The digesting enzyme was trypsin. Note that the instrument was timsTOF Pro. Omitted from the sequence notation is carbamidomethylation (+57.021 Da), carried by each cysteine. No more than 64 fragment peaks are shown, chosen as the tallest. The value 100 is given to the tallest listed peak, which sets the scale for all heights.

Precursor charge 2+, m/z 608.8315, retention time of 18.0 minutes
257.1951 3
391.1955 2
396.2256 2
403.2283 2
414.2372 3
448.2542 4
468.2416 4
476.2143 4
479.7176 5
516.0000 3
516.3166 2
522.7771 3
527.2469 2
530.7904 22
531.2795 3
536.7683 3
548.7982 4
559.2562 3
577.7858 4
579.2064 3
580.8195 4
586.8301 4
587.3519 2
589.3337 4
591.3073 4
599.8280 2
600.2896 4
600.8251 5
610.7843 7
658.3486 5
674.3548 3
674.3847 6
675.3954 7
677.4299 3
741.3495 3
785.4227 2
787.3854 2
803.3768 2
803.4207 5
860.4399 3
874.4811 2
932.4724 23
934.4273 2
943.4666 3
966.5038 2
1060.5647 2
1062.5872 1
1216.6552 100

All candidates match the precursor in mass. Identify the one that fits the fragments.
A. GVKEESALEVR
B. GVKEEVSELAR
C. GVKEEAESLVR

Choose A, GVKEESALEVR.

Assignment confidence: very high
Identified fragments:
403.2283,y3 +EVR
516.3166,y4 +L
587.3519,y5 +A
674.3847,y6 +S
803.4207,y7 +E
932.4724,y8 +E
1060.5647,y9 +K
530.7904,y9 2+
414.2372,b4
943.4666,b9
785.4227,y7-H2O
396.2256,b4-H2O
257.1951,a3
599.8280,p-H2O 2+
1216.6552,p